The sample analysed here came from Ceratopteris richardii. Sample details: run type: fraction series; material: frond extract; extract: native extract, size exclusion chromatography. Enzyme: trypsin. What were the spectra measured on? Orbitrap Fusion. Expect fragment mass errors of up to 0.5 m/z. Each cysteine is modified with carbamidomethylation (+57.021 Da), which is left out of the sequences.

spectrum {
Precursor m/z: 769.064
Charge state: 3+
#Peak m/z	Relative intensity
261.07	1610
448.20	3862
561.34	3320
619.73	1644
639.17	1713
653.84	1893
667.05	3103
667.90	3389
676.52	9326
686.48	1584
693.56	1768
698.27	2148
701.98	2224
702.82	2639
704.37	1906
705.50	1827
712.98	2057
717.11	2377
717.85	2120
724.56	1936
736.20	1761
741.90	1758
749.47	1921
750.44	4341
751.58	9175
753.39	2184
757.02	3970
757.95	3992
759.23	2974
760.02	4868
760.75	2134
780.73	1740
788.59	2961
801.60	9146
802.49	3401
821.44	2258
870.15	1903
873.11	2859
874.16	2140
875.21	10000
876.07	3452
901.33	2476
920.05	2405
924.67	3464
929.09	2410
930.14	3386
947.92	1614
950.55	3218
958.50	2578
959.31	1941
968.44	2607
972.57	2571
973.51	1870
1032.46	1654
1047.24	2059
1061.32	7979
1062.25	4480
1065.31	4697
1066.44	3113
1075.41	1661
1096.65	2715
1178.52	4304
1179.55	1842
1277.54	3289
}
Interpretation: unknown
Observed mass: 2304.170 Da